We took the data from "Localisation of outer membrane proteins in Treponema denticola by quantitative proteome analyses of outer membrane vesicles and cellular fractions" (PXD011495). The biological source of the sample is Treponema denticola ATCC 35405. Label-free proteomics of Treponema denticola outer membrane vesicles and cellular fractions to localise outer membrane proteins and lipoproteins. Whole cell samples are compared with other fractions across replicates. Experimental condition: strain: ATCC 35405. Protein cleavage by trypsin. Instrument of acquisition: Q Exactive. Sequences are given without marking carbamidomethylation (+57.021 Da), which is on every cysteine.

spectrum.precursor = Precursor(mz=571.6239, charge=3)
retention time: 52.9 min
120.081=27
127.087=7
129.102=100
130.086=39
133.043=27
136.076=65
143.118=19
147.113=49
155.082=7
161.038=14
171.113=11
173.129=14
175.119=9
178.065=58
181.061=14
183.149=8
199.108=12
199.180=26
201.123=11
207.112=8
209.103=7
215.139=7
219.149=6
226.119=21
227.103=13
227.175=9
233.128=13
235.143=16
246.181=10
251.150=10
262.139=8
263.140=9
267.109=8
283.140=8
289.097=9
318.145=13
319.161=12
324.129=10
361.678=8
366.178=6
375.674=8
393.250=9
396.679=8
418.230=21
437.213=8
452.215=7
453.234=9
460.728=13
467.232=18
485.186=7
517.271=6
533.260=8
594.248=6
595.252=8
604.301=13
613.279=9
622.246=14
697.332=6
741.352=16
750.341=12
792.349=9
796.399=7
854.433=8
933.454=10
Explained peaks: 147.11 (y1 +K) | 246.18 (y2 +V) | 393.25 (y3 +F) | 289.10 (b2 +CQ) | 129.10 (y1-H2O) | 130.09 (y1-NH3) | 133.04 (a1) | 318.15 (int. PYG) | 366.18 (int. HEV) | 437.21 (int. GLHE) | 697.33 (int. PYGLHE) | 120.08 (Imm-F) | 136.08 (Imm-Y)
Interpretation: CQPYGLHEVHVFVK, probability 90%
Modified residues: only the fixed ones; Formula: C79H117N21O20S; Share of listed intensity explained: 38%; Bond coverage: 4 of 13; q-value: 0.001; Source protein: Small ribosomal subunit protein uS11 (rpsK, Q73PK9); Location: 71-84; Precursor neutral mass: 1711.850 Da
Apparently also in the isolation window: KPEEEHLGILGPQLHADVGDK (4+), giving 262.14 (y2) | 319.16 (y3) | 418.23 (y4) | 533.26 (y5) | 613.28 (b5) | 741.35 (y7) | 750.34 (b6) | 854.43 (y8)